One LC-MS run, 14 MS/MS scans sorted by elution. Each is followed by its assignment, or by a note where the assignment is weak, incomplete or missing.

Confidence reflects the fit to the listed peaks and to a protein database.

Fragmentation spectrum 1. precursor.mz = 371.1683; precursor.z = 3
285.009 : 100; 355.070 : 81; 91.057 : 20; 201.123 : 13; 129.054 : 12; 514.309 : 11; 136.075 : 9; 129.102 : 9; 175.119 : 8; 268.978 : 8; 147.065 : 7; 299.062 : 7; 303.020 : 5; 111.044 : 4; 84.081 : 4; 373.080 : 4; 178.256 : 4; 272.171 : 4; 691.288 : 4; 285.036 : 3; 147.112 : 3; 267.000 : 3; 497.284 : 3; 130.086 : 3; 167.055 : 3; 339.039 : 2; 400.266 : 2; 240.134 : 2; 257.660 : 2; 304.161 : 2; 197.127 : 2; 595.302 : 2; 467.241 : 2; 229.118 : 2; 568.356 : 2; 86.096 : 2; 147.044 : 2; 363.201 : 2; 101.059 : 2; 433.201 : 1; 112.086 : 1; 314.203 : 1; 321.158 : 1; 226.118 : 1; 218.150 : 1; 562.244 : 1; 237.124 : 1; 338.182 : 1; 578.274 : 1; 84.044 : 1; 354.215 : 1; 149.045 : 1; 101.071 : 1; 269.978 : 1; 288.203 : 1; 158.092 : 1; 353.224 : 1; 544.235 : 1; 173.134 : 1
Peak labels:
m/z 175.119: y(1)+ +R
m/z 304.161: y(2)+ +E
m/z 433.201: y(3)+ +E
m/z 562.244: y(4)+ +E
m/z 691.288: y(5)+ +E
m/z 158.092: y(1)-NH3+
m/z 544.235: y(4)-H2O+
m/z 84.044: imm E-H2O
m/z 84.081: imm K-NH3
m/z 112.086: imm R-NH3
m/z 136.075: imm Y
Candidate sequences:
#1 YEKEEEER, very likely
Precursor mass error: +0.1 ppm

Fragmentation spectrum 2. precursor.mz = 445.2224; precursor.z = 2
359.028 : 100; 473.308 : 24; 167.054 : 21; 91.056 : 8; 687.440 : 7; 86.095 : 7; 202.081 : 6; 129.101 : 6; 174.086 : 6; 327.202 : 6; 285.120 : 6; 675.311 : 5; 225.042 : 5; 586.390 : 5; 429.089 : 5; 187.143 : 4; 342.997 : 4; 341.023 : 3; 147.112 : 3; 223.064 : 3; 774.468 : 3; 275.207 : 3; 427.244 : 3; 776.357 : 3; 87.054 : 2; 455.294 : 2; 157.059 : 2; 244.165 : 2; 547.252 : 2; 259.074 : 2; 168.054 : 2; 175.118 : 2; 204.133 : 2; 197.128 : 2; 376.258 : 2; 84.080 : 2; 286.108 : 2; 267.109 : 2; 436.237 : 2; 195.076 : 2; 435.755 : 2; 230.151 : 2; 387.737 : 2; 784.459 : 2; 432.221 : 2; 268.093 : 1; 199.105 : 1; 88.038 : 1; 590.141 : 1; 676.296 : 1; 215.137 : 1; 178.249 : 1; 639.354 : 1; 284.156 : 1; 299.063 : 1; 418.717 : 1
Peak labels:
m/z 175.118: y(1)+ +R
m/z 432.221: y(3)+ +EQ
m/z 547.252: y(4)+ +D
m/z 675.311: y(5)+ +Q
m/z 776.357: y(6)+ +T
m/z 215.137: b(2)+ +LT
m/z 197.128: b(2)-H2O+
m/z 187.143: a(2)+
m/z 86.095: imm L/I
Candidate sequences:
#1 LTQDEQR, very likely
Precursor mass error: +0.2 ppm

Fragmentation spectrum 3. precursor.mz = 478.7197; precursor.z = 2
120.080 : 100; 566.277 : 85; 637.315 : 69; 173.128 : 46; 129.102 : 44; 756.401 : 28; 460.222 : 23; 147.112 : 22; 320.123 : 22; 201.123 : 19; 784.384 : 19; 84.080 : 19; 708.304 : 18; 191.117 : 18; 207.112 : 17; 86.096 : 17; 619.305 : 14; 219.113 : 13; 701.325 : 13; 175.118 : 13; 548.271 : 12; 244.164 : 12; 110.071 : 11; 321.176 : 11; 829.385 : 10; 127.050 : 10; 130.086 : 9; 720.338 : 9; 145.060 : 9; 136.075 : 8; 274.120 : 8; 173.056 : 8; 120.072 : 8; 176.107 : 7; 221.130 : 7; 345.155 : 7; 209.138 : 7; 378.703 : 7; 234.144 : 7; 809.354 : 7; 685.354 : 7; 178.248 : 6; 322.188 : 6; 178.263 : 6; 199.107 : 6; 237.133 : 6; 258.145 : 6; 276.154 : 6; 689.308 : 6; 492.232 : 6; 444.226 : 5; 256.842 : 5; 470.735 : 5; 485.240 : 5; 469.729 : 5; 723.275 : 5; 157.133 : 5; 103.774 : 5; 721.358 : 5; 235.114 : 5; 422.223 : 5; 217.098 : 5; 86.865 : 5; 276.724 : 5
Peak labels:
m/z 147.112: y(1)+ +K
m/z 234.144: y(2)+ +S
m/z 321.176: y(3)+ +S
m/z 422.223: y(4)+ +T
m/z 566.277: y(6)+ +SG
m/z 637.315: y(7)+ +A
m/z 784.384: y(8)+ +F
m/z 173.056: b(2)+ +GD
m/z 320.123: b(3)+ +F
m/z 129.102: y(1)-H2O+
m/z 130.086: y(1)-NH3+
m/z 548.271: y(6)-H2O+
m/z 619.305: y(7)-H2O+
m/z 145.060: a(2)+
m/z 191.117: int FA-CO
m/z 219.113: int FA
m/z 84.080: imm K-NH3
m/z 120.080: imm F
Candidate sequences:
#1 GDFASGTSSK, near certain
Precursor mass error: +0.2 ppm

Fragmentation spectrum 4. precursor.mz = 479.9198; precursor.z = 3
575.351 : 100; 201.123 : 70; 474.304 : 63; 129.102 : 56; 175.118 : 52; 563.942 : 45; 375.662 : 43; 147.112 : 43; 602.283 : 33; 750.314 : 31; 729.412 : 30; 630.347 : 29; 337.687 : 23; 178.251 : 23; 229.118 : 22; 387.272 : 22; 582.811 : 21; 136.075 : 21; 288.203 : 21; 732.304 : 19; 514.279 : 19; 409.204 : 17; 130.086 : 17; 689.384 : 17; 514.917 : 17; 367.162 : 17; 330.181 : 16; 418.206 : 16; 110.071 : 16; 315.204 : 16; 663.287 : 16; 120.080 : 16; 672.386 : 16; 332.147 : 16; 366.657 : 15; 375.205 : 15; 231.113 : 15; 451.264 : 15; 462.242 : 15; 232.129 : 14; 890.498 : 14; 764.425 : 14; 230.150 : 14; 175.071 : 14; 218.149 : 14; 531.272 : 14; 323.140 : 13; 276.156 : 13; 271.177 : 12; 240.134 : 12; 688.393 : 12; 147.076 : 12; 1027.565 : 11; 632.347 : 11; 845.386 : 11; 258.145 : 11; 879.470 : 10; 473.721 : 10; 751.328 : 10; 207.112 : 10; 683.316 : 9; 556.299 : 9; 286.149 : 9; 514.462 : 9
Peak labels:
m/z 175.118: y(1)+ +R
m/z 288.203: y(2)+ +I
m/z 387.272: y(3)+ +V
m/z 474.304: y(4)+ +S
m/z 575.351: y(5)+ +T
m/z 890.498: y(8)+ +DSL
m/z 1027.565: y(9)+ +H
m/z 514.279: y(9)++
m/z 582.811: y(10)++ +H
m/z 632.347: y(11)++ +V
m/z 175.071: b(2)+ +SS
m/z 663.287: b(6)+
m/z 332.147: b(6)++
m/z 750.314: b(7)+ +S
m/z 375.662: b(7)++
m/z 271.177: y(2)-NH3+
m/z 323.140: b(6)-H2O++
m/z 732.304: b(7)-H2O+
m/z 366.657: b(7)-H2O++
m/z 845.386: b(8)-H2O+
m/z 473.721: b(9)-H2O++
m/z 147.076: a(2)+
m/z 201.123: int SL
m/z 110.071: imm H
Candidate sequences:
#1 SSVHHDSLTSVIR, near certain
Precursor mass error: +0.3 ppm

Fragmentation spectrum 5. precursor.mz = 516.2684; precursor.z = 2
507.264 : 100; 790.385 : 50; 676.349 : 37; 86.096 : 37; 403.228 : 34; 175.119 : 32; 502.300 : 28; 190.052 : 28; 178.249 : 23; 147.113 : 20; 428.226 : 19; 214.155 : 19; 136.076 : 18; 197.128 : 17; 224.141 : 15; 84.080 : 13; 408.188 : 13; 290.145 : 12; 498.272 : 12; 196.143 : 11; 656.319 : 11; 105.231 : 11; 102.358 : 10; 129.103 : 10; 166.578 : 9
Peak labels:
m/z 175.119: y(1)+ +R
m/z 290.145: y(2)+ +D
m/z 403.228: y(3)+ +I
m/z 502.300: y(4)+ +V
m/z 676.349: y(5)+ +C[+71.0371]
m/z 790.385: y(6)+ +N
m/z 224.141: b(2)-H2O+
m/z 214.155: a(2)+
m/z 507.264: p-H2O++
m/z 86.096: imm L/I
Candidate sequences:
#1 QLNC[+71.0371]VIDR, very likely

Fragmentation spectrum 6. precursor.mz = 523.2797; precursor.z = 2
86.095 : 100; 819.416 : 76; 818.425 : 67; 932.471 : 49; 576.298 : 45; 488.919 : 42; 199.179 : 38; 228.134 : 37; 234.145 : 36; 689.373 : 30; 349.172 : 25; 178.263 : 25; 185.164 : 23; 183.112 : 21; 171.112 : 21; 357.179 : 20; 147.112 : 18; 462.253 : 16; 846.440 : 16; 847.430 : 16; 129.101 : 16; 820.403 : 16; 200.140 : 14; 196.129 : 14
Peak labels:
m/z 147.112: y(1)+ +K
m/z 234.145: y(2)+ +S
m/z 349.172: y(3)+ +D
m/z 462.253: y(4)+ +I
m/z 576.298: y(5)+ +N
m/z 689.373: y(6)+ +L
m/z 818.425: y(7)+ +E
m/z 932.471: y(8)+ +N
m/z 228.134: b(2)+ +LN
m/z 357.179: b(3)+ +E
m/z 129.101: y(1)-H2O+
m/z 200.140: a(2)+
m/z 86.095: imm L/I
Candidate sequences:
#1 LNELNIDSK, near certain
Precursor mass error: -0.3 ppm

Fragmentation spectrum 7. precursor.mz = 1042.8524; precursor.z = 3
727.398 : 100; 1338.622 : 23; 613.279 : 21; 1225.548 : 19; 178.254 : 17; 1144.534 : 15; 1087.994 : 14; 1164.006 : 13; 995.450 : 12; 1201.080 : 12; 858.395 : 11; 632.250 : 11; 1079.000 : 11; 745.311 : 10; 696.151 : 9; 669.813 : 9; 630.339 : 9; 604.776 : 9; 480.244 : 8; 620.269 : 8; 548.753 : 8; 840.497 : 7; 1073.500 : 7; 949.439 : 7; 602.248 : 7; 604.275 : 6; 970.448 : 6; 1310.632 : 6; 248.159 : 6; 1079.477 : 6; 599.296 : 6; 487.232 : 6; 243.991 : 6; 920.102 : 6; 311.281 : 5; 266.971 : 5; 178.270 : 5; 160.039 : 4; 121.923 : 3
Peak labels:
m/z 248.159: y(2)+ +TK
m/z 630.339: y(6)+
m/z 727.398: y(7)+ +P
m/z 840.497: y(8)+ +I
m/z 745.311: b(6)+
m/z 858.395: b(7)+ +I
m/z 995.450: b(8)+ +H
m/z 548.753: b(9)++ +T
m/z 1225.548: b(10)+ +E
m/z 613.279: b(10)++
m/z 1338.622: b(11)+ +L
m/z 669.813: b(11)++
m/z 970.448: b(16)++
m/z 1079.477: b(9)-NH3+
m/z 604.275: b(10)-H2O++
m/z 1079.000: b(18)-NH3++
m/z 1310.632: a(11)+
m/z 480.244: int PPGVE
m/z 487.232: int PNFQ
m/z 604.776: b(10)-H2O++ iso1
Candidate sequences:
#1 TNERDEIHTELPNFQDSFLIPPGVETK, very likely
Precursor mass error: +1.5 ppm

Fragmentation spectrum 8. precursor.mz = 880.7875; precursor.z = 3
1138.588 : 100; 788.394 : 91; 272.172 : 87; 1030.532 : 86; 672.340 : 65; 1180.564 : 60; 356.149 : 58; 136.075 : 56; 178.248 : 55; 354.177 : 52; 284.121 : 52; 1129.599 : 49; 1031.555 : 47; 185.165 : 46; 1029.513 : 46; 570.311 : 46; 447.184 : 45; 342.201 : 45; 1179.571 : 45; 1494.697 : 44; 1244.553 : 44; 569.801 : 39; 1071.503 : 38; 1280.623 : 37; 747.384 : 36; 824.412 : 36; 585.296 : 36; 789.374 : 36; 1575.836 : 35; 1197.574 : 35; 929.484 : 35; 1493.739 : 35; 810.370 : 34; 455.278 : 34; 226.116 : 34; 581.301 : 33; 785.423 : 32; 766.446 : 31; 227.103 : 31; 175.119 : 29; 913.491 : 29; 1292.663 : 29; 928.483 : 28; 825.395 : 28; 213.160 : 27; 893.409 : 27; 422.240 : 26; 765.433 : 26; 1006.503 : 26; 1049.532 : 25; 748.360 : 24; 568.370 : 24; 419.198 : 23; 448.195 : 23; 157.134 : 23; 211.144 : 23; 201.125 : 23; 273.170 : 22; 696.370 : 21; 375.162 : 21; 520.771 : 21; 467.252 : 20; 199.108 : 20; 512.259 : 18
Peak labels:
m/z 422.240: y(3)+ +FQK
m/z 585.296: y(4)+ +Y
m/z 672.340: y(5)+ +S
m/z 785.423: y(6)+ +L
m/z 913.491: y(7)+ +Q
m/z 1138.588: y(9)+ +PQ
m/z 569.801: y(9)++
m/z 1493.739: y(12)+ +PEE
m/z 893.409: y(14)++ +EY
m/z 213.160: b(2)+ +LV
m/z 342.201: b(3)+ +E
m/z 455.278: b(4)+ +L
m/z 568.370: b(5)+ +L
m/z 512.259: y(8)-H2O++
m/z 1129.599: b(10)-H2O+
m/z 185.165: a(2)+
m/z 354.177: int PQQ
m/z 136.075: imm Y
Candidate sequences:
#1 LVELLVTSEYPEEPQQLSYFQK, near certain
Precursor mass error: +1.4 ppm

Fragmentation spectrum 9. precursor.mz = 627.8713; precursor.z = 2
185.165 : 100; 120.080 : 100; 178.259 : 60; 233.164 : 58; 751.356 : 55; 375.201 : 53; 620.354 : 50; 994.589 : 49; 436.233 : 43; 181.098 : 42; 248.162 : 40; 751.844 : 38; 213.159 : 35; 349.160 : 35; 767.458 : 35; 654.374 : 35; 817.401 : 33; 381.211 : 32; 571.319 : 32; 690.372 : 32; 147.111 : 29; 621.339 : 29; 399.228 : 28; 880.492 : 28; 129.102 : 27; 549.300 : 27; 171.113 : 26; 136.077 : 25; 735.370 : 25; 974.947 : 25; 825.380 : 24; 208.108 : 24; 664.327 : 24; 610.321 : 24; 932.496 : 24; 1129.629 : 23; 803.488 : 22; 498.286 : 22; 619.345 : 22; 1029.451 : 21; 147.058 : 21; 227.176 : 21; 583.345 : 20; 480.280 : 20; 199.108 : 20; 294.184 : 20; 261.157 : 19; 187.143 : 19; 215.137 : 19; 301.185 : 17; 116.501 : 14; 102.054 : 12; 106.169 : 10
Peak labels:
m/z 147.111: y(1)+ +K
m/z 583.345: y(4)+ +HWI
m/z 654.374: y(5)+ +A
m/z 767.458: y(6)+ +L
m/z 994.589: y(8)+ +NL
m/z 571.319: y(9)++ +F
m/z 261.157: b(2)+ +IF
m/z 375.201: b(3)+ +N
m/z 498.286: b(8)++
m/z 129.102: y(1)-H2O+
m/z 233.164: a(2)+
m/z 120.080: imm F
Candidate sequences:
#1 IFNLLAHWIK, near certain
Precursor mass error: -0.3 ppm

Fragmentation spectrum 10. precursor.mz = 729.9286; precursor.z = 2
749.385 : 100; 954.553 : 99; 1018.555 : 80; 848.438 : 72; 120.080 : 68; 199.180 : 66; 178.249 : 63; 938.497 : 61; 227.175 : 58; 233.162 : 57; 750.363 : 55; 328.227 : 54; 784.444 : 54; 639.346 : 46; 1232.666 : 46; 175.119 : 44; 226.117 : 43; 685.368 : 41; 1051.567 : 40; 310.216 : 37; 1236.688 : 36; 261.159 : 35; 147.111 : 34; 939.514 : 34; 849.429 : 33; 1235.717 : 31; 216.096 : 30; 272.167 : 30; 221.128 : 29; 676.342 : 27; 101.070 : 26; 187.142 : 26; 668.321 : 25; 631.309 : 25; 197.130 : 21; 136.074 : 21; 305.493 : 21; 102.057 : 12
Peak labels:
m/z 175.119: y(1)+ +R
m/z 749.385: y(5)+
m/z 848.438: y(6)+ +V
m/z 1018.555: y(8)+ +GL
m/z 1232.666: y(10)+ +TL
m/z 227.175: b(2)+ +LL
m/z 328.227: b(3)+ +T
m/z 784.444: y(6)-CH4SO+
m/z 954.553: y(8)-CH4SO+
m/z 310.216: b(3)-H2O+
m/z 199.180: a(2)+
m/z 101.070: imm Q
Candidate sequences:
#1 LLTLGLVWQLM(ox)R, near certain
Precursor mass error: -0.1 ppm

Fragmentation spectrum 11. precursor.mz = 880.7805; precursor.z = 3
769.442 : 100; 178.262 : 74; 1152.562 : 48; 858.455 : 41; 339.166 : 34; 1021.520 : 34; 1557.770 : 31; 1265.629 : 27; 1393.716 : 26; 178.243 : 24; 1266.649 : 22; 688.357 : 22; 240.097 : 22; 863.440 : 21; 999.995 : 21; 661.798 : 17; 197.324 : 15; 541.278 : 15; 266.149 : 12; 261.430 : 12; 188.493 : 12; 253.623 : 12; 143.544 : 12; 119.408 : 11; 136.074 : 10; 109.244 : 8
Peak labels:
m/z 541.278: y(4)+
m/z 688.357: y(5)+ +F
m/z 858.455: y(7)+ +GL
m/z 1021.520: y(8)+ +Y
m/z 1152.562: y(9)+ +M
m/z 1265.629: y(10)+ +I
m/z 1393.716: y(11)+ +Q
m/z 240.097: b(2)-NH3+
m/z 339.166: b(3)-NH3+
m/z 136.074: imm Y
Candidate sequences:
#1 QQVSSIGGDLVYQIMYGLFHTQR, very likely
Precursor mass error: +1.2 ppm

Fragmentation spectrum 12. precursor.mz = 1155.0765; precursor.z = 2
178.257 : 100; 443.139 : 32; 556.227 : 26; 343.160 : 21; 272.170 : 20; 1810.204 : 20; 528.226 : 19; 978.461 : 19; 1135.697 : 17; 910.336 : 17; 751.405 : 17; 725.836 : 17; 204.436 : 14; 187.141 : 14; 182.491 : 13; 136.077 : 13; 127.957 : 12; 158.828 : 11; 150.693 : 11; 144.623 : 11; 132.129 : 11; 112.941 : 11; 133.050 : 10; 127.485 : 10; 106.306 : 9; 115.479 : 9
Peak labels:
m/z 272.170: y(2)+ +PR
m/z 443.139: b(4)+
m/z 556.227: b(5)+ +I
m/z 528.226: a(5)+
Candidate sequences:
#1 (pyro)-QSEDIFTELADILHSNQIPR, toss-up

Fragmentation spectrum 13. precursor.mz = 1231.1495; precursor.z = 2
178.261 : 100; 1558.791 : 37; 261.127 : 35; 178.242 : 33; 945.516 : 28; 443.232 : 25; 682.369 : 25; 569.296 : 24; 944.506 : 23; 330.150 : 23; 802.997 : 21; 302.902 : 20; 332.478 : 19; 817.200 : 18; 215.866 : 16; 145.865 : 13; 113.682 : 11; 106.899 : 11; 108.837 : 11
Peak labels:
m/z 569.296: y(5)+
m/z 682.369: y(6)+ +L
m/z 944.506: y(8)+ +YV
m/z 1558.791: y(14)+
m/z 261.127: b(2)+ +M(ox)L
m/z 330.150: b(3)-H2O+
m/z 443.232: b(4)-H2O+
Candidate sequences:
#1 M(ox)LSLLSELSSNNIVYVLSSFTK, toss-up

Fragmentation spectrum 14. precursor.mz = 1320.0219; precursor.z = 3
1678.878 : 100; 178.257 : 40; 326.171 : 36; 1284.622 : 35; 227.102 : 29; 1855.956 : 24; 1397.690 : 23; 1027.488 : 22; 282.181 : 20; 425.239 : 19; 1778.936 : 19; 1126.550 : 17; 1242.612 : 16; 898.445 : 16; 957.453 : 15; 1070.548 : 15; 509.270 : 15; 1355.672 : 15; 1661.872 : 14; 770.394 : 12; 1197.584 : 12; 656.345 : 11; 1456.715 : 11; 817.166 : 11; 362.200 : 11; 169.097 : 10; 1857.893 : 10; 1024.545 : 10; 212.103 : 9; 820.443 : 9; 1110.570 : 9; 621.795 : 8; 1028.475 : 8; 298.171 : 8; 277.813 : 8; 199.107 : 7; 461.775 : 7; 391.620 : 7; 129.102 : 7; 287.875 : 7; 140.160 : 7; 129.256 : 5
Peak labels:
m/z 362.200: y(3)+ +SQK
m/z 509.270: y(4)+ +F
m/z 656.345: y(5)+ +F
m/z 898.445: y(7)+ +NQ
m/z 1027.488: y(8)+ +E
m/z 1126.550: y(9)+ +V
m/z 1197.584: y(10)+ +A
m/z 1284.622: y(11)+ +S
m/z 1397.690: y(12)+ +I
m/z 1678.878: y(15)+ +PAI
m/z 957.453: b(9)+
m/z 1070.548: b(10)+ +L
m/z 1242.612: b(12)+ +GD
m/z 621.795: b(12)++
m/z 1355.672: b(13)+ +L
m/z 1456.715: b(14)+ +T
m/z 1855.956: b(18)+
m/z 129.102: y(1)-H2O+
m/z 1661.872: y(15)-NH3+
m/z 282.181: b(3)-NH3+
m/z 770.394: b(15)-H2O++
m/z 169.097: int PA
m/z 199.107: int PE-CO
m/z 212.103: int NP
m/z 227.102: int PE
m/z 326.171: int PEV
m/z 425.239: int PEVV
Candidate sequences:
#1 KVASNEAEQLGDLTTLANPEVVPAIISAVENQFFSQK, very likely
Precursor mass error: +1.7 ppm

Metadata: Yeast (Saccharomyces cerevisiae) strains expressing HA-tagged Tom40 or a Tom40-18 variant were compared with a pdr5-deletion strain carrying the empty p426-ADH vector, four replicates each. The design likely probes proteins associated with the mitochondrial outer membrane translocase Tom40. Sample conditions: organism: Saccharomyces cerevisiae. Proteins were subjected to digestion with trypsin. The spectra were recorded with HCD fragmentation.